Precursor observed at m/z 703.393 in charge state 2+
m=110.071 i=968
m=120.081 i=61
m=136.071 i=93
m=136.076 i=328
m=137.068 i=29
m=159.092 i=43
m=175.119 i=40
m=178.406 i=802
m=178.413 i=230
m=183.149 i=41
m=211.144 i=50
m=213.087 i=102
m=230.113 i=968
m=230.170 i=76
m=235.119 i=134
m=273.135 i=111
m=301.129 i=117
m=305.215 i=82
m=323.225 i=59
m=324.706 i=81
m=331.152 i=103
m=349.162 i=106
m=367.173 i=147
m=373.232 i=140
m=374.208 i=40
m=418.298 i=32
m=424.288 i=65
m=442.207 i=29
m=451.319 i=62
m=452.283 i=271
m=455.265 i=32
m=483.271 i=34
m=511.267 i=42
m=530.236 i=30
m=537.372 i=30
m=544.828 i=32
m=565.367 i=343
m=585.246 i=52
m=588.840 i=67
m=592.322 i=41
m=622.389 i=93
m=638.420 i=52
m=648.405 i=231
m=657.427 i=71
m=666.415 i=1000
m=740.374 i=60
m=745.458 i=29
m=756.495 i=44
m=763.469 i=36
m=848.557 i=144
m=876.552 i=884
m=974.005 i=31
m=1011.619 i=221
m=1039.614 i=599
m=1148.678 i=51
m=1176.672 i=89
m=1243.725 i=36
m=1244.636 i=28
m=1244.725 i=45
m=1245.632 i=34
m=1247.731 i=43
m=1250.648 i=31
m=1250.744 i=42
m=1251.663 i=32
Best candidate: [+304.2071]-FLTPIYHPN [confident]
Modified residues: a TMTpro tag on the N-terminus
Chemical formula: C62[13C]7H101N13[15N]2O16
Backbone bonds with an ion: 7 of 8
Protein match: Ubiquitin-conjugating enzyme E2 T (UBE2T, Q9NPD8)
Organism: Homo sapiens
Specificity: one end was not made by the enzyme
Fragment matches: y2 230.113 | y3 367.173 | y4 530.236 | y6 740.374 | b1 452.283 | b2 565.367 | b3 666.415 | b4 763.469 | b5 876.552 | b6 1039.614 | b7 1176.672 | b7(2+) 588.840 | y2-NH3 213.087 | y3-H2O 349.162 | b3-H2O 648.405 | b4-H2O 745.458 | a1 424.288 | a2 537.372 | a3 638.420 | a5 848.557 | a6 1011.619 | a7 1148.678 | int(PI-CO) 183.149 | int(PI) 211.144 | int(HP) 235.119 | int(YH-CO) 273.135 | int(YH) 301.129 | int(PIY) 374.208 | int(PIYH) 511.267 | H immonium 110.071 | F immonium 120.081 | Y immonium 136.076 | tag ion 305.215

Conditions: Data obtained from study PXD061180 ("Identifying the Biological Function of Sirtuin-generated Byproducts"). Organism of origin: Homo sapiens. Sample conditions: strain: HCT116; material: cell lysate; extract: soluble fraction after 48-58 °C heat gradient; multiplexed treatments: water control, O-acetyl-ADP-ribose, ADP-ribose, nicotinamide, NAD, AMP (1 mM each). The sample was digested using trypsin. Instrument: Orbitrap Fusion Lumos (fragmentation by HCD).